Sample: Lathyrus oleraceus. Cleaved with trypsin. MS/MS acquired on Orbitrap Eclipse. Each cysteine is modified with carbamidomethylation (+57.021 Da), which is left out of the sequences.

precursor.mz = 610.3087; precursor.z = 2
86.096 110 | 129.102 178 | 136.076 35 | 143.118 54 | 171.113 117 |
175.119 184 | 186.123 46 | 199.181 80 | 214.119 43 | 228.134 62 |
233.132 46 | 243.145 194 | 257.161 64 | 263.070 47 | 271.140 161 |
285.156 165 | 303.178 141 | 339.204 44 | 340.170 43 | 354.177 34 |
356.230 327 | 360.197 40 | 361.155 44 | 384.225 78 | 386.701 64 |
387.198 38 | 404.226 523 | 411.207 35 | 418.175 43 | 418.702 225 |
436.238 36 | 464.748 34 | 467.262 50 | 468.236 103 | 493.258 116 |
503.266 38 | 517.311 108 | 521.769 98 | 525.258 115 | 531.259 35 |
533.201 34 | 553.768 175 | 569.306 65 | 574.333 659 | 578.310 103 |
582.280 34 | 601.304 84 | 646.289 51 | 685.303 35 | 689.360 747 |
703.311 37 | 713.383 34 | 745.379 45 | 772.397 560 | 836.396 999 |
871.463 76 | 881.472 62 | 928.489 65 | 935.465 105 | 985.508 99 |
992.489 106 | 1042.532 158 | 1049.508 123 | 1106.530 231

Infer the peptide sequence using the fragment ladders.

With a charge of 2+, the precursor at m/z 610.3087 amounts to 1218.603 Da as a neutral molecule.

y series read C-terminus first; origin at water plus a proton (19.018):
y1 175.119: +156.101 = R
y2 303.178: +128.059 = Q
y3 404.226: +101.048 = T
y4 517.311: +113.085 = L/I
y5 574.333: +57.022 = G
y6 689.360: +115.027 = D
y7 836.396: +147.036 = M(+15.99)
y8 935.465: +99.069 = V
y9 992.489: +57.024 = G
y10 1049.508: +57.019 = G
y11 1106.530: +57.022 = G
MH+ exceeds the last y ion by 113.08, corresponding to L/I

b series read N-terminus first; origin at a proton (1.007):
b2 171.113: +170.106 = a gap that could be A + V, or G + L/I
b3 228.134: +57.021 = G
b4 285.156: +57.022 = G
b5 384.225: +99.069 = V
b6 531.259: +147.034 = M(+15.99)
b7 646.289: +115.030 = D
b8 703.311: +57.022 = G

LGGGVM[+15.9949]DGITQR, calculated mass 1218.603 Da, is the peptide that was matched. The ladders do not distinguish L from I.

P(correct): 99%
Peak identities:
836.396: y7+
689.360: y6+
574.333: y5+
772.397: y7-CH4SO+
404.226: y3+
356.230: a5+
1106.530: y11+
418.702: y7++
175.119: y1+
553.768: y11++
285.156: b4+
271.140: internal-GGGV
1042.532: y11-CH4SO+
303.178: y2+
1049.508: y10+
171.113: b2+
493.258: y10-CH4SO++
525.258: y10++
86.096: Imm-L/I
517.311: y4+
992.489: y9+
935.465: y8+
578.310: precursor-CH4SO++
468.236: y8++
985.508: y10-CH4SO+
521.769: y11-CH4SO++
601.304: precursor-H2O++
384.225: b5+
871.463: y8-CH4SO+
928.489: y9-CH4SO+
386.701: y7-CH4SO++
257.161: a4+
228.134: b3+
143.118: a2+
646.289: b7+
467.262: b6-CH4SO+
263.070: internal-M[+15.9949]D
361.155: internal-GGVM[+15.9949]
214.119: internal-GGV
387.198: y3-NH3+
503.266: a6+
703.311: b8+
436.238: y8-CH4SO++
531.259: b6+
685.303: b8-H2O+